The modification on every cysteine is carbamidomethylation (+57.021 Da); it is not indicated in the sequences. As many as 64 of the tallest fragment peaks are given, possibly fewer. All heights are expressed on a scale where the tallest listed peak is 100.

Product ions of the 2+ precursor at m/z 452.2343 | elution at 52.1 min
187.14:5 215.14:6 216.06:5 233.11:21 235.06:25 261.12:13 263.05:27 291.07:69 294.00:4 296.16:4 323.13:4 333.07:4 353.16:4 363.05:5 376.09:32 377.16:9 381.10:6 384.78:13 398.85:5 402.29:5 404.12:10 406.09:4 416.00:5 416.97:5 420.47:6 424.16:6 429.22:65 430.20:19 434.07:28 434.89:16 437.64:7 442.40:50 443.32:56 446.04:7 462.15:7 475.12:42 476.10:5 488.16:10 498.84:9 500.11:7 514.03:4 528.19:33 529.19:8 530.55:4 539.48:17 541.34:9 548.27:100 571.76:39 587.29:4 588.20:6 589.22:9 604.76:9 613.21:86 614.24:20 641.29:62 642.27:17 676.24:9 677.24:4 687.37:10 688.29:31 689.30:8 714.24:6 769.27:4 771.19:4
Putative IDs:
- [Acetyl]-M[Oxidation]TLDLPR, probability 90%
Mods: acetylation on the N-terminus and oxidation on M1
Formula: C38H66N10O13S
Theoretical neutral mass: 902.4532 Da
Bonds covered: 3 of 6
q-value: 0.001
Species: Escherichia coli
Precursor neutral mass: 902.454 Da
Explained peaks:
- 263.05: a2
- 291.07: b2
- 376.09: a3
- 404.12: b3
- 443.32: p-H2O++
- 500.11: y4
- 613.21: y5
- 714.24: y6

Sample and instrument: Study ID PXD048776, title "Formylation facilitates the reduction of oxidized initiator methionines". Origin (species): Escherichia coli. Experimental condition: method: C18 nanoLC, Orbitrap Fusion Lumos, positive mode, DDA CID. Proteins were cut into peptides with trypsin. The data were collected using CID fragmentation. Expect fragment mass errors of up to 0.5 m/z.